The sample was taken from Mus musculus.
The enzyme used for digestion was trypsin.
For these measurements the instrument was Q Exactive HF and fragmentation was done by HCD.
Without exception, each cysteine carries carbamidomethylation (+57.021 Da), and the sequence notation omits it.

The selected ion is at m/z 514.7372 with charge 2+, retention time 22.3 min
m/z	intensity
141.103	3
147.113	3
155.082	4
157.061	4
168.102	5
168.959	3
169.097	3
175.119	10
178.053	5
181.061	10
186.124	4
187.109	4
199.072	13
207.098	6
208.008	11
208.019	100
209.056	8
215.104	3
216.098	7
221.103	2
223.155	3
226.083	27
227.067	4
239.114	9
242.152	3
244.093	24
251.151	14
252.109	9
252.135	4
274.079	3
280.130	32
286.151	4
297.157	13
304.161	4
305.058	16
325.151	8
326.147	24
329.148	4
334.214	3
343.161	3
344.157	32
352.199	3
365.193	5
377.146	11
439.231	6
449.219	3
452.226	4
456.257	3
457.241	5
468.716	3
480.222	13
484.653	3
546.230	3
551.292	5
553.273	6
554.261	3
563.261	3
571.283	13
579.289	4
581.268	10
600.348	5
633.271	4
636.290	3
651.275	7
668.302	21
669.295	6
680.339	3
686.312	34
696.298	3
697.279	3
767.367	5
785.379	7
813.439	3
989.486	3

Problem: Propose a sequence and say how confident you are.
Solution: ENVDNLHTS (99%)

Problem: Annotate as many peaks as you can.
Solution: 207.098 is y2, 344.157 is y3, 457.241 is y4, 571.283 is y5, 686.312 is y6, 785.379 is y7, 244.093 is b2, 343.161 is b3, 326.147 is y3-H2O, 439.231 is y4-H2O, 553.273 is y5-H2O, 554.261 is y5-NH3, 767.367 is y7-H2O, 226.083 is b2-H2O, 227.067 is b2-NH3, 325.151 is b3-H2O, 216.098 is a2, 329.148 is internal NVD, 352.199 is internal LHT, 365.193 is internal NLH, 480.222 is internal DNLH

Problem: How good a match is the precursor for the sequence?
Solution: The calculated m/z is 514.7358, so the error is +2.7 ppm.